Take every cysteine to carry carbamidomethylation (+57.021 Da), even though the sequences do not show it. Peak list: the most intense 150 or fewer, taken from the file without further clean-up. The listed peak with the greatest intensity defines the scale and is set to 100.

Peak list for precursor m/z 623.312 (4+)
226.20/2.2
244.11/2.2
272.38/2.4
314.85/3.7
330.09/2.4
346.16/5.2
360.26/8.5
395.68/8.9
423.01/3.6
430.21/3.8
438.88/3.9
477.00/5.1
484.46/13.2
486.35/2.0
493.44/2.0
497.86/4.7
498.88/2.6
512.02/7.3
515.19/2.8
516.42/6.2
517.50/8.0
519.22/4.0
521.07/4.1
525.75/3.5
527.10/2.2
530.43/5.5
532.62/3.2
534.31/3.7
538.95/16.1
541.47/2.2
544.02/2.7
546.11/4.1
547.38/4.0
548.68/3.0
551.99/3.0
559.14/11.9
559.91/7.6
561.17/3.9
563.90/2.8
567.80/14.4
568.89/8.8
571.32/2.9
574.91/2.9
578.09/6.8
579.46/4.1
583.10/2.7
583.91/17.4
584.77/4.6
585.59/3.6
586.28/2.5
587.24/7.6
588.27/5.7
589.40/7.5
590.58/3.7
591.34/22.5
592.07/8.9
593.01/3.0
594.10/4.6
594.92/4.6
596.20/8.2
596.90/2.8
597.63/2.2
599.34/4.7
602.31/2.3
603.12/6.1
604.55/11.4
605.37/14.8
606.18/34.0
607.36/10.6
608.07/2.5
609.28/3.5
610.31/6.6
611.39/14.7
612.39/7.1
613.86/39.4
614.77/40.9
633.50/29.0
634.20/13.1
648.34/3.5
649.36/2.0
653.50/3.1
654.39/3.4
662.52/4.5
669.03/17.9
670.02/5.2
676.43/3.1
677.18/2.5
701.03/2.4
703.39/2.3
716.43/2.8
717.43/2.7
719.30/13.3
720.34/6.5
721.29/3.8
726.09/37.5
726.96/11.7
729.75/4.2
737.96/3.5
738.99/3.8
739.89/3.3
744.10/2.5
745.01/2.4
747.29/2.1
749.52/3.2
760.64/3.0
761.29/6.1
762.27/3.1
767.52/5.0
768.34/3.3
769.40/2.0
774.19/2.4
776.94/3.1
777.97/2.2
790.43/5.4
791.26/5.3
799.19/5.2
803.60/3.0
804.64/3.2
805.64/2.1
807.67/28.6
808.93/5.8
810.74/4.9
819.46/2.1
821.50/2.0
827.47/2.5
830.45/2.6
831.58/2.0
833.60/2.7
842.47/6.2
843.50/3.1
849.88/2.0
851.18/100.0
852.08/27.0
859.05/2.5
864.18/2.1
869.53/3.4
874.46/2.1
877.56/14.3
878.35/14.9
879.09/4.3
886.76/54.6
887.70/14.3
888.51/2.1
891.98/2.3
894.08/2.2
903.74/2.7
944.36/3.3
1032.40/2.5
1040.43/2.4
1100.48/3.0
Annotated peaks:
- 583.91: y10(2+)
- 633.50: y11(2+)
- 669.03: y12(2+)
- 726.09: y13(2+)
- 484.46: y13(3+)
- 807.67: y14(2+)
- 538.95: y14(3+)
- 851.18: y15(2+)
- 567.80: y15(3+)
- 886.76: y16(2+)
- 244.11: b2
- 606.18: b5
- 719.30: b6
- 360.26: b6(2+)
- 790.43: b7
- 395.68: b7(2+)
- 1040.43: b9
- 604.55: b11-H2O(2+)
- 877.56: b8 or y16-H2O(2+)
- 607.36: b5 13C
- 720.34: b6 13C
ID: DKDSCIASYNAVVDLHNAELKK (99%)
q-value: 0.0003
Neutral mass: 2489.219 Da

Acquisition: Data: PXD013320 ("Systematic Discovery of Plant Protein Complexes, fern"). Species sampled: Ceratopteris richardii. Recorded for this sample: run type: fraction series; material: frond extract; extract: native extract, size exclusion chromatography. Proteolysis was carried out with trypsin. Instrument used: Orbitrap Fusion. Fragment tolerance: 0.5 m/z.